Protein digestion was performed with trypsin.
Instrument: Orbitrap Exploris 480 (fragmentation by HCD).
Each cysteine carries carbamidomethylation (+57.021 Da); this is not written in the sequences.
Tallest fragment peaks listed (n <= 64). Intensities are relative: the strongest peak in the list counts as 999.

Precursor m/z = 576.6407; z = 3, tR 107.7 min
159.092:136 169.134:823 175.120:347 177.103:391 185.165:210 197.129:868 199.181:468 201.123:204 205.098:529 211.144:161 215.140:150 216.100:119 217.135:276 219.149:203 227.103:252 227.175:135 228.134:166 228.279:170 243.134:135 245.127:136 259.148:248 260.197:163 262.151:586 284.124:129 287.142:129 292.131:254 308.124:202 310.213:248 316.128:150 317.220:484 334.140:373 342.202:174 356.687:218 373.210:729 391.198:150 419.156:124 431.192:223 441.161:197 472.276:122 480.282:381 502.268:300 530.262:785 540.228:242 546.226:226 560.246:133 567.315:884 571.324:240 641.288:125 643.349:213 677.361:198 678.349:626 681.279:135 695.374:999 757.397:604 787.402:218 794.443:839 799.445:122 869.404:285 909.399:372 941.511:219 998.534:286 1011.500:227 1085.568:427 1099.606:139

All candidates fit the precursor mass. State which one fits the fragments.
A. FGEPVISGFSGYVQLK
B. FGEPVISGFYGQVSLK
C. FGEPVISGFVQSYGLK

Choice C, FGEPVISGFVQSYGLK. Ion matches (b and y): 11 for A, 11 for B and 15 for C.

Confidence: firm
Identified fragments:
169.134,internal-PV-CO
177.103,a2+
197.129,internal-PV
201.123,internal-IS
205.098,b2+
216.100,internal-QS
227.103,internal-EP
228.134,internal-VQ
260.197,y2+
284.124,internal-GEP
292.131,internal-SGF
308.124,internal-SYG
310.213,internal-PVI
316.128,b3-H2O+
317.220,y3+
334.140,b3+
391.198,internal-SGFV
431.192,b4+
480.282,y4+
502.268,a5+
530.262,b5+
567.315,y5+
643.349,b6+
677.361,y6-H2O+
678.349,y6-NH3+
695.374,y6+
787.402,b8+
794.443,y7+
941.511,y8+
998.534,y9+
1085.568,y10+